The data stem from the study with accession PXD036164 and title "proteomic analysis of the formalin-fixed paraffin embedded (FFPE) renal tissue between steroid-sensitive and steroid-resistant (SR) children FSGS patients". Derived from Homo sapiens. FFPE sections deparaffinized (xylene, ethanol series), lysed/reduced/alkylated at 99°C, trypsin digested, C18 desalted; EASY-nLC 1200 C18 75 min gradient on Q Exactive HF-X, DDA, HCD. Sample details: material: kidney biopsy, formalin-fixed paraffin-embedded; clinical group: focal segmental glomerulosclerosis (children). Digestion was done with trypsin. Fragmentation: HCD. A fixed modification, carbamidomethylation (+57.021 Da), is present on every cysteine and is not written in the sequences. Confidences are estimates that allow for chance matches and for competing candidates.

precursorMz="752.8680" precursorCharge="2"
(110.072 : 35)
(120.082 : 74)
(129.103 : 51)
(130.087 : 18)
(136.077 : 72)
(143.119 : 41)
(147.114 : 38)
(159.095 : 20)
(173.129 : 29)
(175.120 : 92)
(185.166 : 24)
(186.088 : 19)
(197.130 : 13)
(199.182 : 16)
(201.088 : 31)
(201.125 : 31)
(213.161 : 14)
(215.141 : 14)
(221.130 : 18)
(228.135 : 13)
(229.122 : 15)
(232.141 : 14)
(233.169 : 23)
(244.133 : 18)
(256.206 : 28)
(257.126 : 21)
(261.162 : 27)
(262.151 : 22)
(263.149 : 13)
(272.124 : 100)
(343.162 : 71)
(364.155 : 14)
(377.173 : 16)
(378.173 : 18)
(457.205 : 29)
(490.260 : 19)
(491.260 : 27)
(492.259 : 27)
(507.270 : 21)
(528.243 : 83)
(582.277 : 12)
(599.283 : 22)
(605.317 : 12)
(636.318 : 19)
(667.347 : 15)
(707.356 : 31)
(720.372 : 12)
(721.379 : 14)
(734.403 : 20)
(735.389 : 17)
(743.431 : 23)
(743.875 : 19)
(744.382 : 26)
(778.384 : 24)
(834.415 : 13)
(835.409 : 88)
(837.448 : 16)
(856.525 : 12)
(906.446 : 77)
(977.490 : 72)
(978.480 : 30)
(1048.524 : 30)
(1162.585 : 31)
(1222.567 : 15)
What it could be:
- (+27.99)-TAAANAAAGAAENAFR [90%]
Chemical formula: C62H97N21O23 | Precursor error: +9.8 ppm | Matched intensity: 48% | Cleavages seen: 12 of 15 | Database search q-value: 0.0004 | Protein: Secretory carrier-associated membrane protein 3 (SCAMP3, O14828) | Precursor neutral mass: 1503.721 Da
Identified fragments: 175.12: y1, 507.27: y4, 636.32: y5, 707.36: y6, 778.38: y7, 835.41: y8, 906.45: y9, 977.49: y10, 1048.52: y11, 201.09: b2, 272.12: b3, 343.16: b4, 457.21: b5, 528.24: b6, 599.28: b7, 244.13: a3, 186.09: internal AN, 257.13: internal AAN, 120.08: imm F